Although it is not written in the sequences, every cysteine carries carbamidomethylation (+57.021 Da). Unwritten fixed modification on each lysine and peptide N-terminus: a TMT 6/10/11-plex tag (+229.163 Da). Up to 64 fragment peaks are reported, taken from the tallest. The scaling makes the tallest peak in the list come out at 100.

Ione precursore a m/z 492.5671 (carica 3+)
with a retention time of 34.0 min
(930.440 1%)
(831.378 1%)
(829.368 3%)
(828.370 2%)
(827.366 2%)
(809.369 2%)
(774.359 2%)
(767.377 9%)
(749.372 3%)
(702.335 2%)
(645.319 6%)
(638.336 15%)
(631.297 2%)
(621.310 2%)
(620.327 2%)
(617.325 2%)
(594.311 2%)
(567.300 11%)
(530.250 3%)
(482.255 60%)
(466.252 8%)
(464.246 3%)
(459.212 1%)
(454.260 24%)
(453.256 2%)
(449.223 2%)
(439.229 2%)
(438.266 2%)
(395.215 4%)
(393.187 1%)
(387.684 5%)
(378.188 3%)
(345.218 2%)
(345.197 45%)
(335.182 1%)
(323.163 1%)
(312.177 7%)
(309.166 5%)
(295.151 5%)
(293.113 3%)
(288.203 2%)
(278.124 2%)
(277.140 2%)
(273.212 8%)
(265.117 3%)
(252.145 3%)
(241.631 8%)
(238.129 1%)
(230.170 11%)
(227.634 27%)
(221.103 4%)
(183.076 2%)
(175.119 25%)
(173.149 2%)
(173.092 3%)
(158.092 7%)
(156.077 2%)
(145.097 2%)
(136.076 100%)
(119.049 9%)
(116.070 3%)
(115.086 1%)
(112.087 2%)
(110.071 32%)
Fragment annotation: 136.076 -> immonium Y; 482.255 -> b2; 345.197 -> b1; 110.071 -> immonium H; 175.119 -> y1; 454.260 -> a2; 638.336 -> y6-CH4SO; 567.300 -> y5-CH4SO; 230.170 -> cleaved tag; 767.377 -> y7-CH4SO; 241.631 -> b2^2+; 466.252 -> y4-CH4SO; 312.177 -> y2; 158.092 -> y1-NH3; 645.319 -> b3; 387.684 -> b4^2+; 295.151 -> y2-NH3; 395.215 -> y3-CH4SO; 293.113 -> internal YE; 464.246 -> b2-H2O; 530.250 -> y4; 265.117 -> internal YE-CO; 173.092 -> internal AT; 631.297 -> y5; 112.087 -> immonium R-NH3; 617.325 -> a3; 702.335 -> y6; 145.097 -> internal AT-CO; 774.359 -> b4; 323.163 -> b3^2+; 459.212 -> y3; 930.440 -> y8-CH4SO; 831.378 -> y7
Suggested sequence: DHYEATAM(ox)HR [99%]
PTMs: oxidation on M8
Chemical formula: C59[13C]4H95N18[15N]O20S
Calculated mass: 1474.6826 Da
Mass error: -2.1 ppm
Bonds covered: 9 of 9
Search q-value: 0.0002
Protein match: 26S proteasome non-ATPase regulatory subunit 10 (PSMD10, O75832)
Residues: 136-145
Protein's organism: Homo sapiens
Residues the ladder does not order: none

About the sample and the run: Sampled organism(s): Homo sapiens. Conditions of this sample: strain: KKU-055; material: biliary tract cancer cells; extract: whole proteome. Digested with trypsin. Note that the instrument was Q Exactive.